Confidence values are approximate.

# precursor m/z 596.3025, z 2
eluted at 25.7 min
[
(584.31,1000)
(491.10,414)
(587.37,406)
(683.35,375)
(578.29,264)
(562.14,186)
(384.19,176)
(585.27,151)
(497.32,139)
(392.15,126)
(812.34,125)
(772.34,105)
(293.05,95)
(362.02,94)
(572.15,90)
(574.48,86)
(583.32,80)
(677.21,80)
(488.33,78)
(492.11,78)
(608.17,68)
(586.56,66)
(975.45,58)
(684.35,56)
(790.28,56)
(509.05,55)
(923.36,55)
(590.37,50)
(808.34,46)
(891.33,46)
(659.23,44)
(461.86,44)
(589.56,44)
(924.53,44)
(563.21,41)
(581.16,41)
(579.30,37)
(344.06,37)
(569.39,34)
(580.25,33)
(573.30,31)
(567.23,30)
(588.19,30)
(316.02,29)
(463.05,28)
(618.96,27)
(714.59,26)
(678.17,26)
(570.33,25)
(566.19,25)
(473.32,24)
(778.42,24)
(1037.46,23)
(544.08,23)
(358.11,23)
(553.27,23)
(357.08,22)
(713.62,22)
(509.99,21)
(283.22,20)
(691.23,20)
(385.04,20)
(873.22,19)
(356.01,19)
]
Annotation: y2 at 283.22; y5^2 at 293.05; b3-H2O at 362.02; y3 at 384.19; y3 13C at 385.04; b4-H2O at 491.10; y4 at 497.32; b4 at 509.05; b4 13C at 509.99; y5-H2O at 566.19; y5-NH3 at 567.23; y5 at 584.31; y5 13C at 585.27; parent-H2O^2 at 587.37; b5 at 608.17; b6-H2O at 677.21; b6-H2O 13C at 678.17; y6 at 683.35; y6 13C at 684.35; b7-H2O at 790.28; b7 at 808.34; y7 at 812.34; b8-H2O at 891.33; y8 at 975.45; b9 at 1037.46
Matches:
#1 ESYEVSLTQK[Label:13C(6)15N(2)] 99%
Calculated monoisotopic mass: 1190.5910 Da
Taxon: Homo sapiens
Order taken from the database: E1-S2

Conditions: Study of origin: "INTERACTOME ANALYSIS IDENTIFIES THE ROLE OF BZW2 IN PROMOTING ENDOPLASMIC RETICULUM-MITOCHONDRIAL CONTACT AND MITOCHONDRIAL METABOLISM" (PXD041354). Source organism: Homo sapiens. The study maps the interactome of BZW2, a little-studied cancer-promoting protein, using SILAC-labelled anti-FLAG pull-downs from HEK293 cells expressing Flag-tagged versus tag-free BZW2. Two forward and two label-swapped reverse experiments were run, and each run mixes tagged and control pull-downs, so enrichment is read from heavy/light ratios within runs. Experimental condition: strain: HEK293; material: cells; genotype: stable BZW2 expression; extract: anti-FLAG immunoprecipitation. Proteins were subjected to digestion with trypsin. Spectra were recorded on Orbitrap Fusion using CID fragmentation. Fragment masses are of low resolution, good to about 0.5 m/z.